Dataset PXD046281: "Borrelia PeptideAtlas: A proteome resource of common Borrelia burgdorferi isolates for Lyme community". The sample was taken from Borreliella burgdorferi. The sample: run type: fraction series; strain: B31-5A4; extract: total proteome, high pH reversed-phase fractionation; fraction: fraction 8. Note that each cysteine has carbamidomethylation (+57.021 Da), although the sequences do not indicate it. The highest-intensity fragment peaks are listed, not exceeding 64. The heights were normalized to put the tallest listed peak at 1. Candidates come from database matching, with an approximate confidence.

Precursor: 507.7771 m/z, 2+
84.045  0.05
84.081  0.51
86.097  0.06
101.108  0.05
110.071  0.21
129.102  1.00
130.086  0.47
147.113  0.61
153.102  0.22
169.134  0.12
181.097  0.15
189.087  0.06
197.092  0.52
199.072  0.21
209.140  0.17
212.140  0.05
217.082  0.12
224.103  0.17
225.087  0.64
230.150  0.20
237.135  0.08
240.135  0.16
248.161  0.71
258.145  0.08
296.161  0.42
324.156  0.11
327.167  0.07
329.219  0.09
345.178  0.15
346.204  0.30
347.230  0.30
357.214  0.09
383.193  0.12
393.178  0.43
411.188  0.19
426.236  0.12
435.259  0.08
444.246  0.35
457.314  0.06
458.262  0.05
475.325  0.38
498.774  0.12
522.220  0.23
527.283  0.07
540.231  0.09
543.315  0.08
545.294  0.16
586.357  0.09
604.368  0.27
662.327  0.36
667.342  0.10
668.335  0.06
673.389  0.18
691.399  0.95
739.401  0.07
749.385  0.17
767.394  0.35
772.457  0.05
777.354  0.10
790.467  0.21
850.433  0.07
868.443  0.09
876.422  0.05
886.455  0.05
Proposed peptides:
1) [Glu->pyro-Glu]-EKLN[Deamidated]GLETK (prob. 99%)
Elemental formula: C44H75N11O16; Theoretical neutral mass: 1013.5393 Da; Error: +0.3 ppm; Share of listed intensity explained: 35%; Bonds covered: 3 of 8; Precursor neutral mass: 1013.540 Da
Peaks accounted for: a(1) at 84.05; immonium K-NH3 at 84.08; immonium L/I at 86.10; immonium K at 101.11; y(1)-H2O at 129.10; y(1)-NH3 at 130.09; y(1) at 147.11; a(2) at 212.14; y(2)-H2O at 230.15; y(4)-NH3 2+ at 237.14; b(2) at 240.14; y(2) at 248.16; int KLN[Deamidated] at 357.21; parent-H2O 2+ at 498.77; a(7) at 739.40; b(7)-H2O at 749.39; b(7) at 767.39; b(8)-H2O at 850.43; b(8) at 868.44